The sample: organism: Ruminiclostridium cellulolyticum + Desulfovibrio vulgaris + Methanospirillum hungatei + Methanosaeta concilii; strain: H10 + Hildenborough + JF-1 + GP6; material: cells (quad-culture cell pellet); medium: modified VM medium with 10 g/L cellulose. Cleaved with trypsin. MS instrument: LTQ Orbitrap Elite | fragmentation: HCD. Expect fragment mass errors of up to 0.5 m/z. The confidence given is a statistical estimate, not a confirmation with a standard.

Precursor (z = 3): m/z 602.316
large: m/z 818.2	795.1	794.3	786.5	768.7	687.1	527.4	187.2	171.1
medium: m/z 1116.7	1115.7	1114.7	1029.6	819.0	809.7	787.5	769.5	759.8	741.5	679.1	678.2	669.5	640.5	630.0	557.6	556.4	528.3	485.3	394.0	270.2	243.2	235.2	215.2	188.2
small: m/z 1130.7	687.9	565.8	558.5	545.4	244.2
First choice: AVVYNQTGWPARVTDK
Confidence: 99%
Calculated mass: 1803.9268 Da
From protein: Endoglucanase G (celCCG, P37700)
Location: 512-527
Neutral mass: 1803.926 Da
Residues whose order the peaks leave open: A1-V2, G8-W9, P10-K16
Marked peaks: 171.1: b2, 270.2: b3, 394.0: y7^2, 565.8: y10^2, 630.0: y11^2, 687.1: y12^2, 768.7: y13^2, 786.5: y7, 787.5: y7 13C, 818.2: y14^2, 1029.6: y9, 1130.7: y10